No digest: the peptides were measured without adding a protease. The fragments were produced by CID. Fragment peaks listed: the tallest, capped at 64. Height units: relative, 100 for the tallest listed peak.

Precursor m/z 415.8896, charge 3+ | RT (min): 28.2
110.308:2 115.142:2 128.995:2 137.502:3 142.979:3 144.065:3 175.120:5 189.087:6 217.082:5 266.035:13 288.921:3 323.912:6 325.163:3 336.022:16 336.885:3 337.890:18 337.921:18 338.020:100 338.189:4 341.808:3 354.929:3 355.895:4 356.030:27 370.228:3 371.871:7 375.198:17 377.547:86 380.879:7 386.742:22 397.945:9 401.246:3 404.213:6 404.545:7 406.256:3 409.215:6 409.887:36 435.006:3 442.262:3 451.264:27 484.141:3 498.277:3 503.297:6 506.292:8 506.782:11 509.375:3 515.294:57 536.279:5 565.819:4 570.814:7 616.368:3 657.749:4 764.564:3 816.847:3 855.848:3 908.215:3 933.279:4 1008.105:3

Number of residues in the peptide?
Its length is 10 residues.

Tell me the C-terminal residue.
R, that is, arginine.

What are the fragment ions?
y(1) = 175.120; a(2) = 189.087; b(2) = 217.082; y(3) = 375.198; y(9)^3 = 377.547; y(6)^2 = 386.742; prec-H2O^3 = 409.887; y(7)-H2O^2 = 442.262; y(7)^2 = 451.264; y(4) = 503.297; y(8)-H2O^2 = 506.292; y(8)-NH3^2 = 506.782; y(8)^2 = 515.294; b(9)^2 = 536.279; y(9)^2 = 565.819; y(5) = 616.368

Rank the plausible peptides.
DTQERIKAER
Reliability: very high